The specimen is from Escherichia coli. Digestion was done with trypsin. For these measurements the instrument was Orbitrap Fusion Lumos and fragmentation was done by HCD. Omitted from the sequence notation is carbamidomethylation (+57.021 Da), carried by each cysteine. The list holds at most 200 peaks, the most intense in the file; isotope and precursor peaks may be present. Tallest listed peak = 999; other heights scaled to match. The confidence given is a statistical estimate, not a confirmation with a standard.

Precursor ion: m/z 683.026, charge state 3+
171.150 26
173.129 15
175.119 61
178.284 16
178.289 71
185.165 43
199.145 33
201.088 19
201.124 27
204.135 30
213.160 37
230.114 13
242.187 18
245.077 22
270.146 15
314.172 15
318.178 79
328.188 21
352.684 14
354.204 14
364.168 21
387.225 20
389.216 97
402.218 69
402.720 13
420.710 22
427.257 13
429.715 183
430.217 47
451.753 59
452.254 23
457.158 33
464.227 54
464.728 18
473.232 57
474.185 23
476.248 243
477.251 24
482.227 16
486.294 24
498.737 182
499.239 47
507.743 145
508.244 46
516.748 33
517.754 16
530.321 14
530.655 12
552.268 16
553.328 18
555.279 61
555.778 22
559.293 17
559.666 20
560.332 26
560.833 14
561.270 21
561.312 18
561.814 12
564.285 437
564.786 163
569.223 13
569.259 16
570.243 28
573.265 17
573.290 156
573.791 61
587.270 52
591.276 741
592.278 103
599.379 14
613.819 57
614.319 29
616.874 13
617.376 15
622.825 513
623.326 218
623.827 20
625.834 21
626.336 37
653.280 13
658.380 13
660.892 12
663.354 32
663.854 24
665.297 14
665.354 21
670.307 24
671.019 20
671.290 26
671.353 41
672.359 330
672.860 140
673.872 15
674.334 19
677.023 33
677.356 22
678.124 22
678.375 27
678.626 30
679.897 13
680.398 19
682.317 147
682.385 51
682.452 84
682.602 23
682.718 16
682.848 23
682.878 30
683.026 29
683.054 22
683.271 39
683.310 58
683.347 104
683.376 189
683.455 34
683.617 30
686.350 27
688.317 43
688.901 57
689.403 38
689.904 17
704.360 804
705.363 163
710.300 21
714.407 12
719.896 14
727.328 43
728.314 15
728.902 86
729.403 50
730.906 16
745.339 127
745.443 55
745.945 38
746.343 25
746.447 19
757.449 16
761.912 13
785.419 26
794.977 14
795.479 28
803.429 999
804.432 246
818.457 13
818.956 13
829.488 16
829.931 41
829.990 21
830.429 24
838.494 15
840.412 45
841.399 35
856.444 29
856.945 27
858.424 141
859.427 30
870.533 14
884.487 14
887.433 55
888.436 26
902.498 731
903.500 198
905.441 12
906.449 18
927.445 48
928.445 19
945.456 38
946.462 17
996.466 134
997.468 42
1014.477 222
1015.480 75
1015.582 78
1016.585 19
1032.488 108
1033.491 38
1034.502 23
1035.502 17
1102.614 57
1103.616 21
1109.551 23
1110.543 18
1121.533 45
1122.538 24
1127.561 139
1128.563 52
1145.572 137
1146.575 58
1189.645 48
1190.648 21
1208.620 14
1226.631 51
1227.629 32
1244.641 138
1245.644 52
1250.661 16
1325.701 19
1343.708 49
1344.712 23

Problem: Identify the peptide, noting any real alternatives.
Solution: QTDELTGLSSLVVLDSAE(me)R [90%]

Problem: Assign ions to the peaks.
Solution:
ion	m/z
y7+	803.43
y6+	704.36
y5+	591.28
y8+	902.50
y7+ iso1	804.43
y4+	476.25
b10-H2O+	1014.48
y8+ iso1	903.50
y6+ iso1	705.36
b8+	858.42
b11-H2O+	1127.56
b12+	1244.64
b11+	1145.57
b7+	745.34
b10+	1032.49
y5+ iso1	592.28
y3+	389.22
y2+	318.18
y9+	1015.58
b10-H2O+ iso1	1015.48
y7++	402.22
y1+	175.12
y8++	451.75
b11+ iso1	1146.58
y10+	1102.61
b11-H2O+ iso1	1128.56
b5+	587.27
b12+ iso1	1245.64
b12-H2O+	1226.63
b13+	1343.71
b9-H2O+	927.45
y11+	1189.65
b8-H2O+	840.41
b6+	688.32
b7-H2O+	727.33
int(LV-CO)	185.17
b10+ iso1	1033.49
b9+	945.46
int(LV)	213.16
b8-NH3+	841.40
int(VV)	199.15
precursor-H2O+++	677.02
b4-NH3+	457.16
b12-H2O+ iso1	1227.63
b8+ iso1	859.43
precursor+++	683.03
b5-NH3+	570.24
int(LS)	201.12
y6-H2O+	686.35
y7-H2O+	785.42
b6-NH3+	671.29
int(VV-CO)	171.15
b7+ iso1	746.34
b6-H2O+	670.31
a8+	830.43
y4+ iso1	477.25
b13+ iso1	1344.71
b4+	474.19
b10+ iso2	1034.50
y8++ iso1	452.25
int(DE)	245.08
precursor-H2O+++ iso1	677.36
y10+ iso1	1103.62
int(VLD)	328.19
y11+ iso1	1190.65
int(SSLV)	387.23
b9-H2O+ iso1	928.45
y9+ iso1	1016.59
b13-H2O+	1325.70
y5-H2O+	573.27
b10+ iso3	1035.50
b9+ iso1	946.46
y14++	730.91
b5-H2O+	569.26
int(LS-CO)	173.13
b7-NH3+	728.31
y8-H2O+	884.49
y6++	352.68
y7++ iso1	402.72
int(VVLD)	427.26
b2+	230.11

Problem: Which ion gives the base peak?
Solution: The m/z 803.429 peak is y7+, meaning the last 7 residues (VLDSAER), charge 1+.